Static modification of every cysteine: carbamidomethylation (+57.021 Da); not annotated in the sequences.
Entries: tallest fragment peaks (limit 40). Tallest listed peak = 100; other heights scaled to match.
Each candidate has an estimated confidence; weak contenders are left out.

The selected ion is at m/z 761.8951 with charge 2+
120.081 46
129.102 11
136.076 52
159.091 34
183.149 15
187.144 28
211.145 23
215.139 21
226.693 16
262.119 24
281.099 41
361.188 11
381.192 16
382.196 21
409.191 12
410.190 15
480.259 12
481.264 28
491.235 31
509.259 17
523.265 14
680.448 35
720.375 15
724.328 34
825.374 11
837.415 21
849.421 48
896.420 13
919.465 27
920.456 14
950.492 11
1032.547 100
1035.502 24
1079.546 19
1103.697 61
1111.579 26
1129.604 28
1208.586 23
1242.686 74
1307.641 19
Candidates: {"NATVHPGLELPLMM": "weak, 60%"}
Measured neutral mass: 1521.776 Da
Interpreted peaks:
281.099 y2
491.235 y4
523.265 b5
919.465 b9
1032.547 b10
1129.604 b11
1242.686 b12
1111.579 b11-H2O

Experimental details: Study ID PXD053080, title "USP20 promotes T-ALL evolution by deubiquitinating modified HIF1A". Species of origin: Homo sapiens. Sample conditions: material: cell lysate immunoprecipitate; genotype: USP20-Flag overexpression; treatment: anti-Flag (USP20-Flag) pull-down. Proteolysis was carried out with trypsin. Data acquired on Orbitrap Exploris 480. Fragment m/z values are singly charged equivalents where a charge could be assigned, and as recorded otherwise.